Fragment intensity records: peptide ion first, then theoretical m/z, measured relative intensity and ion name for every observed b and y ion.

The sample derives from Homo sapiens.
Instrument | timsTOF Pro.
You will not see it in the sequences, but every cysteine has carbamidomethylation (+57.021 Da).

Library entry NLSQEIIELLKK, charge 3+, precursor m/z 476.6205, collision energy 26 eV
372.255 ... 100 "y6^2"
275.208 ... 36 "y2"
630.419 ... 34 "y5"
856.587 ... 33 "y7"
985.629 ... 23 "y8"
743.503 ... 16 "y6"
501.376 ... 11 "y4"

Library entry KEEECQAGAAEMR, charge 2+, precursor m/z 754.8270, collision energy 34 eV
306.159 ... 100 "y2"
705.335 ... 99 "y7"
634.298 ... 77 "y6"
387.187 ... 65 "b3"
993.424 ... 60 "y9"
1074.452 ... 53 "b10"
258.145 ... 48 "b2"
577.276 ... 39 "y5"
506.239 ... 37 "y4"
1203.495 ... 34 "b11"
516.230 ... 31 "b4"
676.261 ... 28 "b5"
1380.552 ... 28 "y12"
833.393 ... 27 "y8"
1122.467 ... 19 "y10"
932.378 ... 13 "b8"
804.319 ... 12 "b6"
875.356 ... 12 "b7"
1251.509 ... 12 "y11"

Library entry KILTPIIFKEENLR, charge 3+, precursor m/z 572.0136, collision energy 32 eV
788.426 ... 100 "y6"
629.861 ... 90 "y10^2"
935.495 ... 57 "y7"
660.331 ... 47 "y5"
394.717 ... 43 "y6^2"
531.289 ... 40 "y4"
1258.715 ... 30 "y10"
779.539 ... 27 "b7"
793.469 ... 27 "y13^2"
1048.579 ... 26 "y8"
736.927 ... 25 "y12^2"
553.371 ... 24 "b5"
680.385 ... 20 "y11^2"
288.203 ... 20 "y2"
456.318 ... 19 "b4"
581.335 ... 17 "y9^2"
242.186 ... 13 "b2"
524.793 ... 11 "y8^2"
402.246 ... 10 "y3"
666.455 ... 9 "b6"
468.251 ... 8 "y7^2"
355.270 ... 4 "b3"
1161.663 ... 4 "y9"
1312.787 ... 4 "b11"

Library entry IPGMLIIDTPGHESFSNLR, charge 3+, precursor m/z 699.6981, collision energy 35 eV
572.281 ... 100 "y10^2"
399.206 ... 71 "b4"
495.244 ... 52 "y8^2"
512.290 ... 46 "b5"
622.805 ... 38 "y11^2"
680.318 ... 37 "y12^2"
852.421 ... 37 "y7"
849.944 ... 33 "y15^2"
943.975 ... 29 "y17^2"
1143.554 ... 29 "y10"
623.337 ... 25 "b12^2"
793.402 ... 25 "y14^2"
723.378 ... 25 "y6"
736.860 ... 22 "y13^2"
523.754 ... 21 "y9^2"
992.501 ... 21 "y18^2"
636.346 ... 19 "y5"
1046.501 ... 18 "y9"
738.458 ... 16 "b7"
1108.607 ... 15 "b11"
268.166 ... 15 "b3"
915.464 ... 15 "y16^2"
625.374 ... 14 "b6"
489.278 ... 13 "y4"
954.533 ... 12 "b9"
1359.629 ... 12 "y12"
402.246 ... 10 "y3"
1245.666 ... 7 "b12"
989.480 ... 6 "y8"
1244.602 ... 6 "y11"
853.485 ... 3 "b8"
1472.713 ... 3 "y13"

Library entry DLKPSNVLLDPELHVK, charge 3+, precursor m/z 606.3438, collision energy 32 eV
655.341 ... 100 "b6"
722.420 ... 62 "y6"
754.409 ... 56 "b7"
496.324 ... 54 "y4"
837.446 ... 46 "y7"
950.531 ... 46 "y8"
361.713 ... 36 "y6^2"
357.213 ... 35 "b3"
548.306 ... 34 "b10^2"
867.493 ... 26 "b8"
434.250 ... 25 "b8^2"
383.240 ... 23 "y3"
475.769 ... 21 "y8^2"
377.708 ... 18 "b7^2"
419.227 ... 16 "y7^2"
625.367 ... 16 "y5"
980.578 ... 15 "b9"
541.298 ... 12 "b5"
1063.615 ... 7 "y9"
1095.604 ... 6 "b10"

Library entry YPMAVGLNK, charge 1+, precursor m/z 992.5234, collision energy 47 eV
732.375 ... 100 "b7"
601.367 ... 77 "y6"
530.330 ... 71 "y5"
562.269 ... 59 "b5"
463.201 ... 42 "b4"
619.291 ... 42 "b6"
732.407 ... 30 "y7"
846.418 ... 29 "b8"
392.164 ... 25 "b3"
431.261 ... 24 "y4"

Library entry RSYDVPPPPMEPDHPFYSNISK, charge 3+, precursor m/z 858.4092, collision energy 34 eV
652.817 ... 100 "y11^2"
858.396 ... 82 "b15^2"
522.231 ... 63 "b4"
408.206 ... 61 "b7^2"
635.300 ... 61 "b11^2"
879.911 ... 56 "y15^2"
407.204 ... 54 "b3"
359.680 ... 53 "b6^2"
931.930 ... 36 "b16^2"
234.145 ... 35 "y2"
831.385 ... 34 "y14^2"
976.964 ... 34 "y17^2"
505.259 ... 33 "b9^2"
955.488 ... 33 "y8"
621.299 ... 32 "b5"
461.272 ... 32 "y4"
478.248 ... 31 "y8^2"
809.870 ... 31 "b14^2"
347.229 ... 30 "y3"
546.777 ... 30 "y9^2"
456.732 ... 29 "b8^2"
1026.498 ... 26 "y18^2"
1170.541 ... 26 "b20^2"
548.304 ... 23 "y5"
1113.999 ... 22 "b19^2"
718.352 ... 18 "b6"
717.338 ... 16 "y12^2"
815.405 ... 14 "b7"
1214.057 ... 13 "b21^2"
858.436 ... 12 "y7"
912.457 ... 7 "b8"
1269.593 ... 7 "b11"

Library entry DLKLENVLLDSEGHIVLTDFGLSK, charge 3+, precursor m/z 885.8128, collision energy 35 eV
1150.113 ... 100 "y21^2"
551.319 ... 85 "y5"
357.213 ... 81 "b3"
1093.571 ... 77 "y20^2"
782.404 ... 69 "b14^2"
643.859 ... 67 "y12^2"
404.250 ... 65 "y4"
234.145 ... 64 "y2"
880.477 ... 58 "y8"
945.023 ... 47 "b17^2"
812.451 ... 44 "b7"
1029.049 ... 43 "y19^2"
838.946 ... 40 "b15^2"
1092.630 ... 39 "y10"
470.297 ... 36 "b4"
979.546 ... 36 "y9"
620.843 ... 33 "b11^2"
888.481 ... 33 "b16^2"
922.494 ... 32 "y17^2"
1038.619 ... 32 "b9"
599.340 ... 31 "b5"
615.348 ... 28 "y11^2"
809.410 ... 28 "y15^2"
995.546 ... 28 "b18^2"
767.393 ... 27 "y7"
1255.163 ... 26 "b23^2"
1214.160 ... 24 "y22^2"
713.383 ... 23 "b6"
865.952 ... 15 "y16^2"
751.896 ... 14 "y14^2"
1053.060 ... 12 "b19^2"
1153.646 ... 11 "b10"
1155.105 ... 11 "b21^2"

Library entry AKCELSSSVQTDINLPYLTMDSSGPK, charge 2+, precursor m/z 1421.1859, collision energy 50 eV
1422.693 ... 100 "y13"
776.361 ... 61 "b7"
962.461 ... 53 "b9"
388.219 ... 38 "y4"
590.278 ... 23 "y6"
721.319 ... 12 "y7"
1306.594 ... 11 "b12"

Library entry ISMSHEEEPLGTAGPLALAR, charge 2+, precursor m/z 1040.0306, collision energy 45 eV
640.414 ... 100 "y6"
246.156 ... 85 "y2"
556.255 ... 59 "b5"
1040.435 ... 59 "b9"
430.277 ... 55 "y4"
359.240 ... 54 "y3"
685.297 ... 52 "b6"
943.383 ... 47 "b8"
768.473 ... 41 "y8"
814.340 ... 33 "b7"
869.520 ... 25 "y9"
1210.541 ... 25 "b11"
926.542 ... 24 "y10"
697.436 ... 23 "y7"
1136.679 ... 11 "y12"
1265.721 ... 11 "y13"
1382.626 ... 11 "b13"

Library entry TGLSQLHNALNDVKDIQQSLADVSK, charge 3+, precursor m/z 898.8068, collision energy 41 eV
715.896 ... 100 "y13^2"
333.213 ... 89 "y3"
737.394 ... 84 "b7"
830.431 ... 84 "y15^2"
719.393 ... 82 "y7"
1168.614 ... 74 "y21^2"
518.283 ... 73 "b10^2"
632.818 ... 73 "b12^2"
803.913 ... 73 "b15^2"
975.511 ... 72 "y9"
234.145 ... 68 "y2"
922.474 ... 65 "b9"
979.513 ... 65 "y18^2"
860.455 ... 64 "b16^2"
359.193 ... 57 "b4"
847.452 ... 55 "y8"
1032.029 ... 55 "b19^2"
1048.043 ... 53 "y19^2"
1088.572 ... 45 "b20^2"
487.251 ... 43 "b5"
851.437 ... 38 "b8"
600.335 ... 36 "b6"
1181.604 ... 35 "b22^2"
519.277 ... 31 "y5"
1203.622 ... 27 "y11"
1035.558 ... 16 "b10"
448.240 ... 15 "y4"
1088.595 ... 15 "y10"